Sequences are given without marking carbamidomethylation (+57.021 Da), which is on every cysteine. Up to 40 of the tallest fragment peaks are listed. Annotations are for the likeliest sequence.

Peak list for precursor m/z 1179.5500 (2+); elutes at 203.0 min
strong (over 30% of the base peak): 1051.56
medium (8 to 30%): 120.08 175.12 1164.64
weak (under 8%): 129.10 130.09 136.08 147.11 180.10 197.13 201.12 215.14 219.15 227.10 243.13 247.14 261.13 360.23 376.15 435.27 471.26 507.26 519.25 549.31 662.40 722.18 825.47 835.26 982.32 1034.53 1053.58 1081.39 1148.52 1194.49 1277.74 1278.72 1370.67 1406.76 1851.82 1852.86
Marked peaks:
175.12	y_1 +R
435.27	y_3 +FI
549.31	y_4 +N
662.40	y_5 +L
825.47	y_6 +Y
1051.56	y_8 +PE
1164.64	y_9 +I
1277.74	y_10 +L
1406.76	y_11 +E
1081.39	b_8
1194.49	b_9 +L
1034.53	y_8-NH3
215.14	internal EL-CO
227.10	internal PE
243.13	internal EL
120.08	imm F
136.08	imm Y
Possible peptides:
  [Acetyl]-FIMDNCEELIPEYLNFIR, probability 99%
Modifications: acetylation on the N-terminus; Calculated mass: 2357.1072 Da; Error: -9.2 ppm; Bonds covered: 9 of 17; Protein match: Heat shock protein HSP 90-alpha (HSP90AA1, P07900); Protein positions: 369-386; Organism: Homo sapiens; Measured neutral mass: 2357.085 Da; Stretches of unproven order: F1-E7, P11-E12, F16-I17

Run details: Organism: Homo sapiens. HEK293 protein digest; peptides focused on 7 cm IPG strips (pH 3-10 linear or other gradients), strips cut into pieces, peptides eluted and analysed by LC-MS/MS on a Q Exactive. Experimental condition: run type: fraction series; strain: HEK293; material: cells; dose: 250 µg peptide; fraction: 02. Fragmentation was done with HCD.